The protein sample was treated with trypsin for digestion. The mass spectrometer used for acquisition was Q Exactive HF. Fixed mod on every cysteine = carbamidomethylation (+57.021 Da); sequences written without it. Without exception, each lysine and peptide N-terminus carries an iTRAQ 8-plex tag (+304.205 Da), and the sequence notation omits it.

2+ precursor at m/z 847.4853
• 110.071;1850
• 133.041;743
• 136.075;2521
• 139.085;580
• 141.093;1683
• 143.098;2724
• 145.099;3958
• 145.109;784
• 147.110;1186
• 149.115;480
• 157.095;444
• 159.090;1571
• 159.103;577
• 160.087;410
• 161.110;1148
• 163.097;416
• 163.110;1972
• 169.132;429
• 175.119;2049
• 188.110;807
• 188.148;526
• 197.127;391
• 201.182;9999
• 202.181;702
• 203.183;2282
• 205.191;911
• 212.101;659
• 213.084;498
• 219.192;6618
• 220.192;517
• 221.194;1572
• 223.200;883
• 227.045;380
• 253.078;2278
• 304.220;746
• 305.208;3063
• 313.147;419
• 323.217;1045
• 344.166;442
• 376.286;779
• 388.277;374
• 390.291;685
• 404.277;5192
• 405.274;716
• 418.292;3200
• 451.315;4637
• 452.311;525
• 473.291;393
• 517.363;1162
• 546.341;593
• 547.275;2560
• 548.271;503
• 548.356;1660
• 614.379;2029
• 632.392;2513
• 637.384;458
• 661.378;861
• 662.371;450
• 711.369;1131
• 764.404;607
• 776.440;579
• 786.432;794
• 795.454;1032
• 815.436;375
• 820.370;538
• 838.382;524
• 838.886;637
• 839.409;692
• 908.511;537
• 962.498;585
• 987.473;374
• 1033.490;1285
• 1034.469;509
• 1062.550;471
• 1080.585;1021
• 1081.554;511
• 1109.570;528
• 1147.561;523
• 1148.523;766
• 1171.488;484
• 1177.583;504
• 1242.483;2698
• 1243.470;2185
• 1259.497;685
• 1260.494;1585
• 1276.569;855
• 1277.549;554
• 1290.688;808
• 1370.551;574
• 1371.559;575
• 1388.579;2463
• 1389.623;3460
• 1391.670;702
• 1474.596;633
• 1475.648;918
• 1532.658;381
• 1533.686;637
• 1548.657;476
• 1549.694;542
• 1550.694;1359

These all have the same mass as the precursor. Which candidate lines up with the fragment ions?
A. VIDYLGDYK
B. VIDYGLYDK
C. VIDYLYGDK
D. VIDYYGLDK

VIDYLGDYK, option A.

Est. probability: 98%
Fragment matches: 451.315 y1, 614.379 y2, 786.432 y4, 1177.583 y7, 1290.688 y8, 404.277 b1, 517.363 b2, 632.392 b3, 795.454 b4, 1080.585 b7, 376.286 a1, 136.075 immonium Y